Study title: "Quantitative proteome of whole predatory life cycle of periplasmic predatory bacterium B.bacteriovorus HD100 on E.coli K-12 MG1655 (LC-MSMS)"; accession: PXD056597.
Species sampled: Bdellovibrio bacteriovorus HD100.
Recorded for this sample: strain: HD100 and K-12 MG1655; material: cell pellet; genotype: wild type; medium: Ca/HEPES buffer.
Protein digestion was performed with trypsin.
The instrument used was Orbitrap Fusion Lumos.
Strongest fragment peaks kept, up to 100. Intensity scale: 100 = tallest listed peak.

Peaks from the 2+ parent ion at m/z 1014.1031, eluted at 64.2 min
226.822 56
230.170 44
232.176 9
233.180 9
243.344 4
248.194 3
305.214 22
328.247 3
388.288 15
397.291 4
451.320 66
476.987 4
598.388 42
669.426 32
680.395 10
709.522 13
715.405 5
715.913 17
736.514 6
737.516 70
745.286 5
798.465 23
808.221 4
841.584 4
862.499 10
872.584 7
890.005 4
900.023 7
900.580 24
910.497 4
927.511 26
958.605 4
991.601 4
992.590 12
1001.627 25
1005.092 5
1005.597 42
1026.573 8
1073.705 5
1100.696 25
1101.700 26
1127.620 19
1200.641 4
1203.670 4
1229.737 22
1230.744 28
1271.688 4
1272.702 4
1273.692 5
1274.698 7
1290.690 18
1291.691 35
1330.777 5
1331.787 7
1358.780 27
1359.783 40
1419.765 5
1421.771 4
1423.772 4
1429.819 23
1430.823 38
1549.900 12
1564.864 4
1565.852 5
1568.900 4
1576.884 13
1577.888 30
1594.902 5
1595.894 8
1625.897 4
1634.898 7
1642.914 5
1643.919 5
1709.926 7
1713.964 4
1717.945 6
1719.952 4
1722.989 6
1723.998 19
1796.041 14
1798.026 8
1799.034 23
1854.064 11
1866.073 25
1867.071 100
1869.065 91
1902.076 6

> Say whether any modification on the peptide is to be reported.
Yes. Modification list: a TMTpro tag on the N-terminus, a TMTpro tag on K1 and a TMTpro tag on K9.

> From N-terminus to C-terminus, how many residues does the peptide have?
Number of residues: 9.

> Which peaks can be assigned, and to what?
y1 +K(tmtpro) 451.32, y2 +F 598.39, y3 +A 669.43, y4 +E 798.47, y5 +E 927.51, y6 +V 1026.57, y7 +T 1127.62, y8 +Y 1290.69, b1 +(tmtpro)-K(tmtpro) 737.52, b2 +Y 900.58, b3 +T 1001.63, b4 +V 1100.70, b5 +E 1229.74, b6 +E 1358.78, b7 +A 1429.82, b8 +F 1576.88, a1 709.52, a2 872.58, a6 1330.78, p-H2O++ 1005.09, p-NH3++ 1005.60, cleaved tag 305.21, b4 isotope 1101.70, b5 isotope 1230.74, a6 isotope 1331.79, b6 isotope 1359.78, b7 isotope 1430.82

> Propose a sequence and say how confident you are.
(tmtpro)-K(tmtpro)YTVEEAFK(tmtpro) - 0.99